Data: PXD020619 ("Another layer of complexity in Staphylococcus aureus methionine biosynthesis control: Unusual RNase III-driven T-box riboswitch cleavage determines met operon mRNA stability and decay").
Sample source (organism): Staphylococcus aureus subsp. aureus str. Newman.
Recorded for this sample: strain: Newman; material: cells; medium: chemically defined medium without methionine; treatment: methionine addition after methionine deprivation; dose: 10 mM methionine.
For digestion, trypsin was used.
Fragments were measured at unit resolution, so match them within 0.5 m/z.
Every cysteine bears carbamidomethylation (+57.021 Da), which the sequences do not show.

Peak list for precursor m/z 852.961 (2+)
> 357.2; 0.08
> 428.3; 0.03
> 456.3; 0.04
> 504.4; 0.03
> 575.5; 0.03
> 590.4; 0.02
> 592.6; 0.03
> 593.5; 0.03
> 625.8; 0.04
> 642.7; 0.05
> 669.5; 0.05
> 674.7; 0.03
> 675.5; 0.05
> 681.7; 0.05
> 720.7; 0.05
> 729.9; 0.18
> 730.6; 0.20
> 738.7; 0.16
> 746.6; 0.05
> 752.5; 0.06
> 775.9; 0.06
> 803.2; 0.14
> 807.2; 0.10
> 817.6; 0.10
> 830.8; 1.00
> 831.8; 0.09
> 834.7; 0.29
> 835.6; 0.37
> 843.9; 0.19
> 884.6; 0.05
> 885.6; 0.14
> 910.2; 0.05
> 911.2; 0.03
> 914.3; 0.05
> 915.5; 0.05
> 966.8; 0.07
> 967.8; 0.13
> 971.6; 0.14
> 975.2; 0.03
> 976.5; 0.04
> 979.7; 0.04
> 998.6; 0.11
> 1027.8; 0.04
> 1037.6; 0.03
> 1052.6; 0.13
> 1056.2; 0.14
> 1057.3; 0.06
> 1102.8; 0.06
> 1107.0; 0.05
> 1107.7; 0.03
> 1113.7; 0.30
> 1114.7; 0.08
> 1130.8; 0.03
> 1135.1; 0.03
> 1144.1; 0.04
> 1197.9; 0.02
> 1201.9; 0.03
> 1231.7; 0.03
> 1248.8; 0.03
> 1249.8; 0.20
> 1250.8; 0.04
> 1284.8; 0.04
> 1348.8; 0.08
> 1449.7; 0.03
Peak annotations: 504.4 y4 | 885.6 y7 | 998.6 y8 | 1113.7 y9 | 1249.8 y10 | 1348.8 y11 | 357.2 b3 | 456.3 b4 | 967.8 b8 | 1130.8 b9 | 1449.7 b12 | 1284.8 b11-H2O | 428.3 a4 | 843.9 p-H2O²⁺ | 1114.7 y9 iso1 | 1250.8 y10 iso1
Peptide candidates:
1) VEQVK[Label:13C(6)15N(2)]DLFYATFTK[Label:13C(6)15N(2)], probability 99%
Modifications: a heavy SILAC label on K5 and a heavy SILAC label on K14; Formula: C68[13C]12H121N13[15N]4O23; Calculated mass: 1703.9105 Da; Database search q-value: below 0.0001; Observed mass: 1703.907 Da; Residues whose order the peaks leave open: V1-Q3, T11-F12, T13-K14